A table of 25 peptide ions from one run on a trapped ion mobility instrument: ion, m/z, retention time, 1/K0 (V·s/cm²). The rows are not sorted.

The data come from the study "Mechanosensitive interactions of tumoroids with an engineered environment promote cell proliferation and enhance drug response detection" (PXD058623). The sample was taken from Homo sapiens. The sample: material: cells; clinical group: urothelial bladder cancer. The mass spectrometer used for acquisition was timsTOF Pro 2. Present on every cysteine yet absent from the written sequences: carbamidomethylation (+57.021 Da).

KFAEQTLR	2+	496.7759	9.4	0.786
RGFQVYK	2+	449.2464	11.4	0.765
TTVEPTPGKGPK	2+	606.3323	6.5	0.896
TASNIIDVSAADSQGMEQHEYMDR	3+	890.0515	27.0	1.048
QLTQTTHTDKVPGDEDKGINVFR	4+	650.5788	18.3	0.902
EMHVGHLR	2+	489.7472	8.0	0.806
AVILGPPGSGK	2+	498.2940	18.7	0.795
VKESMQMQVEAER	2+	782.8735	13.1	0.989
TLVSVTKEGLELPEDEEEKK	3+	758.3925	25.5	0.966
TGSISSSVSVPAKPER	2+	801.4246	13.8	1.031
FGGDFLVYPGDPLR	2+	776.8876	38.4	0.994
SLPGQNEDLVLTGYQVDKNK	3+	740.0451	27.5	0.977
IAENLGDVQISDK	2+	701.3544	22.9	0.947
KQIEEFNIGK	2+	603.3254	17.0	0.873
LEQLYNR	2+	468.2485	13.5	0.780
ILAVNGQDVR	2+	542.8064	16.7	0.869
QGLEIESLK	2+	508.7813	24.5	0.813
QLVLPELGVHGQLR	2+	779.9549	31.6	1.059
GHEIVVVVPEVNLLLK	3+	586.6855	39.2	0.879
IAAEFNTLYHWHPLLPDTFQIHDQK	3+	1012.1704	36.6	1.055
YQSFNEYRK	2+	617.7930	10.8	0.881
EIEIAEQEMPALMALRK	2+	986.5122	35.3	1.187
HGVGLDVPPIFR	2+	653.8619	33.4	0.895
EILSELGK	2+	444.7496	22.6	0.771
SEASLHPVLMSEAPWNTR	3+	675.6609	31.4	0.875